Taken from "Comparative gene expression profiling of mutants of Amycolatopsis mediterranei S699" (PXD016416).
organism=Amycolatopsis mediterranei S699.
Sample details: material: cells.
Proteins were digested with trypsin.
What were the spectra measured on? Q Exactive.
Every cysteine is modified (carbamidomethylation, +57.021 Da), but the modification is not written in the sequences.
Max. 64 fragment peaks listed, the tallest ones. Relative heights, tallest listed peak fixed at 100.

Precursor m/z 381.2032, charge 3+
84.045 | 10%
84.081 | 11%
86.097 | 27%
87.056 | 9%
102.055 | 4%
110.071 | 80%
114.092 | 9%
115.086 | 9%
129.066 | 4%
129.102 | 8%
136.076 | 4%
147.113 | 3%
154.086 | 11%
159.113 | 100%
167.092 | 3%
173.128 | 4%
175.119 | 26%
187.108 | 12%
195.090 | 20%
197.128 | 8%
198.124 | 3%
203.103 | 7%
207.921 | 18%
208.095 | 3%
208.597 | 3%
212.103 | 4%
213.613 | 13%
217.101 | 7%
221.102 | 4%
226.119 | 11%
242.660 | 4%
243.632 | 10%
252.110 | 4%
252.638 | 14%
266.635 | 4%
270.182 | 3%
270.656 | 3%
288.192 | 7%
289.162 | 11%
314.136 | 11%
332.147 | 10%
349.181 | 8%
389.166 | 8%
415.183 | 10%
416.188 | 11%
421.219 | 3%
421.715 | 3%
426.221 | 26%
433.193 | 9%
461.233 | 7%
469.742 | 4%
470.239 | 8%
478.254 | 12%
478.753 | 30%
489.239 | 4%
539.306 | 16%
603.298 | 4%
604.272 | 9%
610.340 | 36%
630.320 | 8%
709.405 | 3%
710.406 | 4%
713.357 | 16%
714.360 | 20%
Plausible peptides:
  HGHTVALHNR: confident, 99%
Mods: none | Calculated mass: 1140.5901 Da | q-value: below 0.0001 | Protein: 6-phosphogluconate dehydrogenase, decarboxylating (RAM_02020, A0A9R0NQT7) | Position in protein: 26-35 | Species: Amycolatopsis mediterranei | Measured neutral mass: 1140.588 Da | Residues whose order the peaks leave open: H1-G2
Peak annotations: 86.097 is immonium L/I, 87.056 is immonium N, 110.071 is immonium H, 167.092 is a2, 175.119 is y1, 195.090 is b2, 208.095 is b4-H2O^2+, 213.613 is y3^2+, 217.101 is b4^2+, 252.110 is HN internal, 266.635 is b5^2+, 289.162 is y2, 314.136 is b3-H2O, 332.147 is b3, 415.183 is b4-H2O, 426.221 is y3, 433.193 is b4, 539.306 is y4, 603.298 is b6, 610.340 is y5, 709.405 is y6